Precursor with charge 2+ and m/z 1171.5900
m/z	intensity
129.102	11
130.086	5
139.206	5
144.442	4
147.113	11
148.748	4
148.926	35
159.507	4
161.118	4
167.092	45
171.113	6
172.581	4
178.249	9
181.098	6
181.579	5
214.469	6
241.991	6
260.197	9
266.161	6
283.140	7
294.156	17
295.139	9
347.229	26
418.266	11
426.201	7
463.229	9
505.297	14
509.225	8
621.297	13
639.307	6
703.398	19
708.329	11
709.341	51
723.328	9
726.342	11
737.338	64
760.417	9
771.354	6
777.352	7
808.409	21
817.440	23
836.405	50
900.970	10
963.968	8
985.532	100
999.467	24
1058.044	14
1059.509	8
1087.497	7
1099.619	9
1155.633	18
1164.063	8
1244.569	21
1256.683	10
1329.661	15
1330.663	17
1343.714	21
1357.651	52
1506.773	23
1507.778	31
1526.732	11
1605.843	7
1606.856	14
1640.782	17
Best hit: IDAGWH(+57.02)VYSTGLPAGGPTSASIK (confidence 50%); or (+57.02)-IDAGWHVYSTGLPAGGPTSASIK (confidence 35%)
Observed mass: 2341.165 Da
Fragment ions under the best match: 129.10 y1-H2O | 130.09 y1-NH3 | 147.11 y1 | 171.11 int. GL | 260.20 y2 | 266.16 int. H(+57.02)V-CO | 283.14 int. PAGG | 294.16 int. H(+57.02)V | 347.23 y3 | 418.27 y4 | 505.30 y5 | 509.23 int. AGWH(+57.02) | 703.40 y7 | 709.34 a6 | 737.34 b6 | 760.42 y8 | 808.41 a7 | 817.44 y9 | 836.41 b7 | 985.53 y11 | 999.47 b8 | 1155.63 y13 | 1244.57 b11 | 1256.68 y14 | 1329.66 a12 | 1330.66 a12 iso1 | 1343.71 y15 | 1357.65 b12 | 1506.77 y16 | 1507.78 y16 iso1 | 1605.84 y17

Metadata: Sampled organism(s): Prevotella intermedia ATCC 25611 = DSM 20706. The proteins underwent trypsin digestion. The mass spectrometer was Orbitrap Fusion Lumos.